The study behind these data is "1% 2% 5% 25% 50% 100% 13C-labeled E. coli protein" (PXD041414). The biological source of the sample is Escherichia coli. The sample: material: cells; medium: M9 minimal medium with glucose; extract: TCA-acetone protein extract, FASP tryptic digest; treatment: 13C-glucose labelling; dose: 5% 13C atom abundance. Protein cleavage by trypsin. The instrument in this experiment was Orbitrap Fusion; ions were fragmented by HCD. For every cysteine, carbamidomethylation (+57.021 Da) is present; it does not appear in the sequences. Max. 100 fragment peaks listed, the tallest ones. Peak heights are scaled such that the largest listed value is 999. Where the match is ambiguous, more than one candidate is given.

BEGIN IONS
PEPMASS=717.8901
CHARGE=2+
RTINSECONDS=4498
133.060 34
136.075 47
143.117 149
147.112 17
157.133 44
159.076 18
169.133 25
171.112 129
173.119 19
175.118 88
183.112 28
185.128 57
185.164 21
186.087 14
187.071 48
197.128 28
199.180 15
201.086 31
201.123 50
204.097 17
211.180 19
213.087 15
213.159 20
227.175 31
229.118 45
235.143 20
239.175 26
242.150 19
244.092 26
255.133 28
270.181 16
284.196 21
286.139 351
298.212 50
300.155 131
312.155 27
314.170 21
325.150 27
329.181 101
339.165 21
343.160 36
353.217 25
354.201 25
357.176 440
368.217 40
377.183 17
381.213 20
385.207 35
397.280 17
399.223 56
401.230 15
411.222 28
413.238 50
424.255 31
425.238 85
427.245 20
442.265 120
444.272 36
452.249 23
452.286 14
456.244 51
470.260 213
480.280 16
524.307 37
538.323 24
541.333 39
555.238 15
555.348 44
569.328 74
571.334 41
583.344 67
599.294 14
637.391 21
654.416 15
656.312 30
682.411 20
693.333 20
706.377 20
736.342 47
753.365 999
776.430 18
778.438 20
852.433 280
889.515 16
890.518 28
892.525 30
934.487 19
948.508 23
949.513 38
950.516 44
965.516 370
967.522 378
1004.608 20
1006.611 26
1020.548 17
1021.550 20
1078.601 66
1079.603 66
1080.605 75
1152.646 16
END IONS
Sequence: GLDAILVPGGFGYR
Posterior probability: 99%
Modifications: none
Monoisotopic mass: 1433.7667 Da
Mass error: -0.7 ppm
Intensity explained: 69%
Cleavages seen: 9 of 13
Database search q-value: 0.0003
Protein: CTP synthase (pyrG, P0A7E7)
Protein positions: 343-356
Observed mass: 1433.766 Da
Matched peaks: 136.08: imm Y | 143.12: a2+ | 157.13: internal AI-CO | 159.08: internal DA-CO | 169.13: internal VP-CO | 171.11: b2+ | 175.12: y1+ | 185.13: internal AI | 185.16: internal LV-CO | 187.07: internal DA | 197.13: internal VP | 199.18: internal IL-CO | 201.12: internal LD-CO | 213.16: internal LV | 227.18: internal IL | 229.12: internal LD | 286.14: b3+ | 298.21: internal AIL | 300.16: internal LDA | 329.18: a4+ | 339.17: b4-H2O+ | 357.18: b4+ | 377.18: y7++ | 397.28: internal AILV | 413.24: internal LDAI | 442.27: a5+ | 452.25: b5-H2O+ | 470.26: b5+ | 555.35: a6+ | 583.34: b6+ | 599.29: y5+ | 654.42: a7+ | 656.31: y6+ | 682.41: b7+ | 736.34: y7-NH3+ | 753.37: y7+ | 852.43: y8+ | 965.52: y9+ | 1078.60: y10+ | 1079.60: y10+ M+1 | 1080.61: y10+ M+2